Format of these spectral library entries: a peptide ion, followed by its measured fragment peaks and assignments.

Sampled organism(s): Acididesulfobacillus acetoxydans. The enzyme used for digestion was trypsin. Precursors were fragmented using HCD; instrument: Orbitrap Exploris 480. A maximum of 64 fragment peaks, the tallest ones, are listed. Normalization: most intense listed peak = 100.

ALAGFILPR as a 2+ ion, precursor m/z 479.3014
- mz[120.08] = 11 imm(F)
- mz[129.10] = 5
- mz[136.08] = 5
- mz[157.13] = 61 a2
- mz[170.06] = 5
- mz[175.12] = 7 y1
- mz[185.13] = 34 b2
- mz[214.61] = 4
- mz[255.15] = 6 y2-NH3
- mz[272.17] = 8 y2
- mz[276.14] = 5 int(AGF)
- mz[323.21] = 4 y5++
- mz[349.37] = 4
- mz[385.26] = 14 y3
- mz[498.34] = 19 y4
- mz[574.34] = 5
- mz[596.31] = 9
- mz[597.33] = 4
- mz[645.41] = 11 y5
- mz[645.86] = 4
- mz[702.44] = 48 y6
- mz[773.47] = 100 y7
ID confidence: 99%

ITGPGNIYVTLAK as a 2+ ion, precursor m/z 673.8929
- mz[110.07] = 17
- mz[120.08] = 40
- mz[127.09] = 13
- mz[129.10] = 58 y1-H2O
- mz[130.09] = 17 y1-NH3
- mz[136.08] = 20 imm(Y)
- mz[142.12] = 12
- mz[147.11] = 32 y1
- mz[155.08] = 16
- mz[159.09] = 26
- mz[166.09] = 13
- mz[175.12] = 21
- mz[187.15] = 44 a2
- mz[197.13] = 16 b2-H2O
- mz[199.18] = 29
- mz[200.11] = 11
- mz[200.14] = 22 y2-H2O
- mz[215.14] = 33 b2
- mz[217.14] = 10
- mz[218.15] = 11 y2
- mz[227.18] = 11
- mz[228.14] = 16
- mz[243.14] = 27
- mz[254.15] = 10 b3-H2O
- mz[258.16] = 36
- mz[279.17] = 10
- mz[331.23] = 10 y3
- mz[414.24] = 13
- mz[422.20] = 13
- mz[432.24] = 65
- mz[464.27] = 11
- mz[531.35] = 15 y5
- mz[535.29] = 22
- mz[538.31] = 65 y10++
- mz[549.30] = 15
- mz[549.64] = 10
- mz[566.82] = 35 y11++
- mz[587.32] = 11
- mz[591.83] = 12
- mz[608.34] = 14 y12-H2O++
- mz[617.35] = 16 y12++
- mz[684.36] = 10
- mz[694.42] = 67 y6
- mz[735.38] = 11
- mz[802.42] = 15
- mz[807.50] = 21 y7
- mz[815.44] = 10
- mz[823.45] = 26
- mz[827.45] = 20
- mz[856.46] = 26
- mz[858.46] = 14
- mz[896.98] = 16
- mz[927.53] = 12
- mz[955.53] = 46
- mz[956.48] = 12
- mz[978.56] = 26 y9
- mz[1014.49] = 12
- mz[1062.49] = 65
- mz[1069.57] = 100
- mz[1075.62] = 22 y10
- mz[1105.60] = 16
- mz[1132.65] = 58 y11
- mz[1161.57] = 12
- mz[1233.69] = 13 y12
ID confidence: 99%

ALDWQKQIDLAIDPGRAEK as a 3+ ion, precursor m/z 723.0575
- mz[101.07] = 7 imm(Q)
- mz[110.07] = 6
- mz[120.08] = 12
- mz[129.10] = 10 y1-H2O
- mz[157.13] = 22 a2
- mz[159.09] = 8 imm(W)
- mz[173.13] = 11
- mz[175.12] = 7
- mz[185.13] = 12 b2
- mz[188.11] = 6
- mz[201.12] = 5 int(LD-CO)
- mz[215.14] = 6
- mz[216.10] = 12
- mz[221.13] = 22
- mz[229.12] = 6 int(LD)
- mz[249.12] = 7
- mz[299.14] = 13
- mz[300.16] = 11 b3
- mz[303.22] = 6
- mz[305.16] = 6
- mz[329.19] = 38 y6++
- mz[418.25] = 5
- mz[478.77] = 5 y9++
- mz[529.27] = 7
- mz[546.93] = 6
- mz[549.79] = 16 b9++
- mz[606.33] = 6 b10++
- mz[633.32] = 6 b11-NH3++
- mz[657.37] = 100 y6
- mz[688.37] = 12
- mz[688.62] = 17
- mz[688.87] = 14
- mz[715.35] = 5
- mz[716.63] = 5
- mz[716.89] = 8
- mz[717.15] = 8
- mz[750.87] = 6
- mz[751.37] = 6
- mz[767.91] = 7
- mz[768.17] = 6
- mz[772.40] = 27 y7
- mz[777.44] = 6 y14++
- mz[799.93] = 9
- mz[870.45] = 10 b7
- mz[885.48] = 20 y8
- mz[911.81] = 7
- mz[914.45] = 5
- mz[917.49] = 35
- mz[917.82] = 67
- mz[918.81] = 12
- mz[941.82] = 10
- mz[949.48] = 10
- mz[955.19] = 8
- mz[956.52] = 15 y9
- mz[983.53] = 9 b8
- mz[992.01] = 7 y17++
- mz[1008.53] = 8
- mz[1023.21] = 6
- mz[1042.21] = 7
- mz[1065.91] = 6
- mz[1098.56] = 24 b9
- mz[1211.65] = 6 b10
- mz[1282.68] = 8 b11
- mz[1283.70] = 6
ID confidence: 99%

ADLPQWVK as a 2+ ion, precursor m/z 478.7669
- mz[102.06] = 5
- mz[115.09] = 5
- mz[120.08] = 5
- mz[129.10] = 18 y1-H2O
- mz[130.09] = 4 y1-NH3
- mz[141.07] = 8
- mz[143.12] = 6
- mz[143.55] = 2
- mz[147.11] = 12 y1
- mz[157.10] = 8
- mz[158.85] = 2
- mz[159.08] = 10 a2
- mz[159.09] = 7 imm(W)
- mz[171.11] = 3
- mz[175.12] = 14
- mz[187.07] = 14 b2
- mz[199.18] = 9
- mz[201.12] = 3
- mz[218.15] = 3
- mz[225.16] = 6
- mz[226.12] = 13
- mz[227.18] = 4
- mz[246.18] = 5 y2
- mz[254.15] = 3
- mz[258.16] = 3
- mz[270.18] = 26
- mz[272.17] = 3
- mz[286.16] = 5
- mz[303.18] = 8
- mz[329.19] = 23 y5++
- mz[335.21] = 4
- mz[355.27] = 6
- mz[385.73] = 5 y6++
- mz[412.20] = 18 int(PQW)
- mz[416.26] = 8
- mz[432.26] = 18 y3
- mz[483.28] = 5
- mz[511.27] = 10 int(PQWV)
- mz[517.31] = 11
- mz[542.30] = 3
- mz[543.30] = 5
- mz[556.32] = 4
- mz[560.32] = 6 y4
- mz[574.33] = 99
- mz[618.32] = 3
- mz[657.23] = 3
- mz[657.38] = 100 y5
- mz[669.42] = 4
- mz[670.40] = 4
- mz[687.42] = 57
- mz[770.46] = 15 y6
- mz[800.50] = 6
- mz[807.42] = 3
- mz[857.53] = 29
- mz[885.49] = 6 y7
ID confidence: 99%